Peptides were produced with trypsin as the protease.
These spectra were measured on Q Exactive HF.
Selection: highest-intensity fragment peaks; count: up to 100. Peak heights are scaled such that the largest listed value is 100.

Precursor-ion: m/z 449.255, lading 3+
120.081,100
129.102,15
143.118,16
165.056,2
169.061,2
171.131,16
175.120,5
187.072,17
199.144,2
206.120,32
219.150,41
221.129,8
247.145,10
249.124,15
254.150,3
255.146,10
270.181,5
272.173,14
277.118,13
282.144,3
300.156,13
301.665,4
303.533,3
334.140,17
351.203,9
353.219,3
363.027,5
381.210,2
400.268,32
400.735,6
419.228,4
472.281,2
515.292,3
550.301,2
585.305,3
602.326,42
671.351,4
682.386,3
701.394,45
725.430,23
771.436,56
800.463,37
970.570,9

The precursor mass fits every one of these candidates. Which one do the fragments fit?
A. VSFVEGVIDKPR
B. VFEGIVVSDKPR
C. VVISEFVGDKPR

The answer is VFEGIVVSDKPR, option B. Matched b and y ions per candidate: 4 for A, 12 for B and 5 for C.

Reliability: secure, 99%
Explained peaks:
175.120,y1
272.173,y2
400.268,y3
515.292,y4
602.326,y5
301.665,y5^2+
701.394,y6
351.203,y6^2+
800.463,y7
400.735,y7^2+
970.570,y9
247.145,b2
255.146,y2-NH3
585.305,y5-NH3
219.150,a2
169.061,internal-EG-H2O
187.072,internal-EG
199.144,internal-VV
249.124,internal-FE-CO
270.181,internal-GIV
277.118,internal-FE
282.144,internal-EGI-H2O
300.156,internal-EGI
334.140,internal-FEG
120.081,immonium F